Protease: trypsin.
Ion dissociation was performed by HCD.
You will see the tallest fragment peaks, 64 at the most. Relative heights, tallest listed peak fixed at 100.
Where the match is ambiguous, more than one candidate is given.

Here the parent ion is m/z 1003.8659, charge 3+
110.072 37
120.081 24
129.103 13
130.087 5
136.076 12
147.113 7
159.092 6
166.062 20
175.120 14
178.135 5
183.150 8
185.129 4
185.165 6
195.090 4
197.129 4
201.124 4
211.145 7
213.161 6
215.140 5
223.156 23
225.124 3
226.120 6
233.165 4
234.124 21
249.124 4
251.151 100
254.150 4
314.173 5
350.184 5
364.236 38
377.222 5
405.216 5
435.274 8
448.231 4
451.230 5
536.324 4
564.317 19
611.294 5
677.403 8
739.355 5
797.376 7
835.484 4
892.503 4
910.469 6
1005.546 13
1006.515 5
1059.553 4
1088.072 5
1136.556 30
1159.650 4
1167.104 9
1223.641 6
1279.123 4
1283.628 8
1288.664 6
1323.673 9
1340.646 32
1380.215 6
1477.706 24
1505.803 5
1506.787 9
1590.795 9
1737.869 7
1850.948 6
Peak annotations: 175.120 y1; 448.231 y3; 611.294 y4; 797.376 y5; 910.469 y6; 1136.556 y8; 1283.628 y9; 1340.646 y10; 1477.706 y11; 739.355 y11^2; 1590.795 y12; 1737.869 y13; 1850.948 y14; 1059.553 y17^2; 1088.072 y18^2; 1167.104 y20^2; 1223.641 y21^2; 1323.673 y23^2; 1380.215 y24^2; 251.151 b2; 364.236 b3; 435.274 b4; 564.317 b5; 677.403 b6; 892.503 b9; 1159.650 b12; 835.484 b16^2; 223.156 a2; 536.324 a5; 185.129 IA internal; 185.165 VL-CO internal; 195.090 HG internal; 213.161 VL internal; 226.120 GPA internal; 314.173 IAE internal; 451.230 HIAE internal; 110.072 imm(H); 120.081 imm(F); 136.076 imm(Y); 159.092 imm(W)
Assignment: LHIAEIGTGPAVLFLHGFPEIWYSWR, confident
Formula: C147H209N35O34 | Calculated monoisotopic mass: 3008.5701 Da | Precursor error: +1.9 ppm | Intensity explained: 75% | Order taken from the database: L1-H2, G7-T8, P10-V12, P19-E20, S24-W25